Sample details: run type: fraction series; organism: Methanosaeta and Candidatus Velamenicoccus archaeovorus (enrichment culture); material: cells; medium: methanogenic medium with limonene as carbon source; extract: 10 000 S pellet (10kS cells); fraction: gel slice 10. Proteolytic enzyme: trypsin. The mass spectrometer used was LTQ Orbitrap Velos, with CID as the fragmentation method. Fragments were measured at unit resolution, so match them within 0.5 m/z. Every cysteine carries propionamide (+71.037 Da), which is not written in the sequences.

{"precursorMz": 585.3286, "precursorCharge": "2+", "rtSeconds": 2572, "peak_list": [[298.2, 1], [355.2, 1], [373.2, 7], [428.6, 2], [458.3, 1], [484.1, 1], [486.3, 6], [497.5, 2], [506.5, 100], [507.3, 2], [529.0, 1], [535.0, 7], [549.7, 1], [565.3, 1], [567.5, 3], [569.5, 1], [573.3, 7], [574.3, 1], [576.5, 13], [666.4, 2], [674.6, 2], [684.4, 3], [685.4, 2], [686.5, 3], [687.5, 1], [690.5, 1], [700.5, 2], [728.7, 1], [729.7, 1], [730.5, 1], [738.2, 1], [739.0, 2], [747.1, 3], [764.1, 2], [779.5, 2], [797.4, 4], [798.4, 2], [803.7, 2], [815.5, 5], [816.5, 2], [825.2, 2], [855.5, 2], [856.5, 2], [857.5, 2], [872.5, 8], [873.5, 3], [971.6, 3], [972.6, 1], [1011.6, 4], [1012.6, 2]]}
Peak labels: 573.3 y5, 686.5 y6 +I, 815.5 y7 +E, 872.5 y8 +G, 971.6 y9 +V, 486.3 y9(2+), 535.0 y10(2+) +P, 684.4 a7, 576.5 p-H2O(2+), 574.3 y5 iso1, 687.5 y6 iso1, 816.5 y7 iso1, 873.5 y8 iso1, 972.6 y9 iso1
ID: TPVGEIDIVAR
Confidence: secure, 99%
Modifications: none
Intensity explained: 28%
Bonds covered: 6 of 10
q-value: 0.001
Order not shown by the fragments: D7-R11